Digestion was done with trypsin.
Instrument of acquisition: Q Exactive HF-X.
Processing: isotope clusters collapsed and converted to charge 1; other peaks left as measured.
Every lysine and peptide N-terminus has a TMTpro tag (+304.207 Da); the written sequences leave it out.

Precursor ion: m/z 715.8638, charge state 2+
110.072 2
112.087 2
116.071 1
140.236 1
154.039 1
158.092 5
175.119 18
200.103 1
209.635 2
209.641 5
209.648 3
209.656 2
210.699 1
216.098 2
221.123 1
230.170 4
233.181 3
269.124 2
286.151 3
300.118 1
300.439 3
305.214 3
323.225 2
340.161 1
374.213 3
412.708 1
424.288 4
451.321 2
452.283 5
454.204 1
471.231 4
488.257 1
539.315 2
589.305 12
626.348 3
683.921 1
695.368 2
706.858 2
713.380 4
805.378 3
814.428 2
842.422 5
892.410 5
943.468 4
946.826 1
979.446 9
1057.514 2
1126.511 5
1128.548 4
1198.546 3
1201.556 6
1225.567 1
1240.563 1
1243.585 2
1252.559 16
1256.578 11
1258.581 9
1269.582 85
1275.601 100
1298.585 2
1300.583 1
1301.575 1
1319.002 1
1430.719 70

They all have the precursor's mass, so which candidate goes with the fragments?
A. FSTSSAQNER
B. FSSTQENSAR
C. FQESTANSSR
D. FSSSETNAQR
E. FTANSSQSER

Pick D, FSSSETNAQR.

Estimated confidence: 99%
Interpreted peaks: 112.087 Imm-R-17; 158.092 y1-17; 175.119 y1; 286.151 y2-17; 305.214 tag ion; 374.213 y3; 424.288 a1; 452.283 b1; 471.231 y4-17; 488.257 y4; 539.315 b2; 589.305 y5; 626.348 b3; 695.368 b4-18; 706.858 parent-18^2; 713.380 b4; 805.378 y7; 814.428 a5; 842.422 b5; 892.410 y8; 943.468 b6; 979.446 y9; 1057.514 b7; 1128.548 b8; 1430.719 parent